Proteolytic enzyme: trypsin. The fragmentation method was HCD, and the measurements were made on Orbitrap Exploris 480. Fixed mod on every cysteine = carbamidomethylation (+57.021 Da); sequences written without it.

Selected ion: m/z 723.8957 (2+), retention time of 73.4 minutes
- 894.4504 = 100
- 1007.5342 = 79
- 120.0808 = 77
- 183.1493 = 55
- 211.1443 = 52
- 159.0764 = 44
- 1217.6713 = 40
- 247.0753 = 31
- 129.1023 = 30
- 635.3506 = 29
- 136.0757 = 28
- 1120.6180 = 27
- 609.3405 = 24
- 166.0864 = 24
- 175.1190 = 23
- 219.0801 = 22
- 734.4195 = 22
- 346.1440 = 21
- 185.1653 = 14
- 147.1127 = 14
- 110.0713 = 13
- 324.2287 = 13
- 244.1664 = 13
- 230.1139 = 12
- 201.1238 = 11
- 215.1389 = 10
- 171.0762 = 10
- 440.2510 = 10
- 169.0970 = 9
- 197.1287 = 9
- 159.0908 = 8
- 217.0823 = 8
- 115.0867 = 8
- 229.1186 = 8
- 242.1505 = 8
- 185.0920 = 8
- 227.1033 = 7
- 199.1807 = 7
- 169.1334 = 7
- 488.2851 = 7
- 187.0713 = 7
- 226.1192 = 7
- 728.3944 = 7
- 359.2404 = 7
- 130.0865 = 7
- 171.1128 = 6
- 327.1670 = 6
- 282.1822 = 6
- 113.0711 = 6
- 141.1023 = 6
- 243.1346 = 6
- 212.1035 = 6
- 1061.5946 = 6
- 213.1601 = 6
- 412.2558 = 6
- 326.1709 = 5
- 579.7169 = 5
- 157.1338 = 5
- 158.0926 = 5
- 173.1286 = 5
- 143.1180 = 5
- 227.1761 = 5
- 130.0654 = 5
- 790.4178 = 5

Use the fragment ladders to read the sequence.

Since the precursor at m/z 723.8957 has charge 2+, its neutral mass is 1445.777 Da.

y series, C-terminal end first, starting from the mass of water plus a proton (19.018):
y1 175.1190: +156.1012 = R
y3 359.2404: +184.1214 = possibly A + L/I (order not shown)
y4 488.2851: +129.0447 = E
y5 635.3506: +147.0655 = F
y6 734.4195: +99.0689 = V
y7 894.4504: +160.0309 = C(+57.02)
y8 1007.5342: +113.0838 = L/I
y9 1120.6180: +113.0838 = L/I
y10 1217.6713: +97.0533 = P
Difference between MH+ and the last y ion: 229.11 = possibly Q + T (order not shown)

The b ions, taken from the N-terminus, build up from a proton (1.007):
b2 159.0764: +158.0691 = possibly A + S, or G + T (order not shown)
b3 230.1139: +71.0375 = A
b4 327.1670: +97.0531 = P
b5 440.2510: +113.0840 = L/I

Result: [158.0691]APLLCVFE[184.1214]R, incomplete where a mass is shown. L = Leu or Ile.

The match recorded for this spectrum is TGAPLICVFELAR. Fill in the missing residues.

158.0691 Da is TG, whose residues add up to 158.069.
184.1214 Da is LA, whose residues add up to 184.121.
Calculated mass 1445.770 Da; observed 1445.777 Da.

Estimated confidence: 99%
Assigned peaks: 175.1190 [y1] | 359.2404 [y3] | 488.2851 [y4] | 635.3506 [y5] | 734.4195 [y6] | 894.4504 [y7] | 1007.5342 [y8] | 1120.6180 [y9] | 1217.6713 [y10] | 609.3405 [y10++] | 159.0764 [b2] | 230.1139 [b3] | 327.1670 [b4] | 440.2510 [b5] | 158.0926 [y1-NH3] | 212.1035 [b3-H2O] | 412.2558 [a5] | 141.1023 [int. AP-CO] | 169.0970 [int. AP] | 183.1493 [int. PL-CO] | 199.1807 [int. LI-CO] | 211.1443 [int. PL] | 215.1389 [int. EL-CO] | 226.1192 [int. GAP] | 227.1761 [int. LI] | 243.1346 [int. EL] | 282.1822 [int. APL] | 324.2287 [int. PLI] | 120.0808 [immonium F]